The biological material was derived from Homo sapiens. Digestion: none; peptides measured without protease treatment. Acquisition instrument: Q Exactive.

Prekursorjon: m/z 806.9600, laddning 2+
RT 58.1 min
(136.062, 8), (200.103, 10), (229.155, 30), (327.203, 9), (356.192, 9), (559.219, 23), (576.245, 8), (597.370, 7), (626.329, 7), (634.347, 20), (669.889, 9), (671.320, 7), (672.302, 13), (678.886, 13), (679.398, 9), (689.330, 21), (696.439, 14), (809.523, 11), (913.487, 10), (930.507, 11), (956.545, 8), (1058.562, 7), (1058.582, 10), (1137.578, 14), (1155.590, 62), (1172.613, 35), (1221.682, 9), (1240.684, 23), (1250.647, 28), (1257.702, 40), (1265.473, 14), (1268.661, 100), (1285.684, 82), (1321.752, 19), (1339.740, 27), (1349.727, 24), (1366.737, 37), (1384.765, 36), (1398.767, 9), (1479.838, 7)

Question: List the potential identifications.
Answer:
* QATQM(+15.99)LKLQNLVIP, 0.99

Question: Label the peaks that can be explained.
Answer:
m/z 200.103: b2
m/z 229.155: y2
m/z 327.203: int(NLV)
m/z 356.192: int(LQN)
m/z 559.219: b5-NH3
m/z 576.245: b5
m/z 634.347: b11-H2O^2+
m/z 671.320: b6-H2O
m/z 672.302: b6-NH3
m/z 689.330: b6
m/z 913.487: b8-NH3
m/z 930.507: b8
m/z 1058.562: b9
m/z 1155.590: b10-NH3
m/z 1172.613: b10
m/z 1257.702: a11
m/z 1268.661: b11-NH3
m/z 1285.684: b11
m/z 1366.737: b12-H2O
m/z 1384.765: b12
m/z 1479.838: b13-H2O

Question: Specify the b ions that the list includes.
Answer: b2, b5, b6, b8, b9, b10, b11 and b12.

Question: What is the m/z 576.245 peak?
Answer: Assignment for m/z 576.245: b5, i.e. the first 5 residues (QATQM), charge 1+.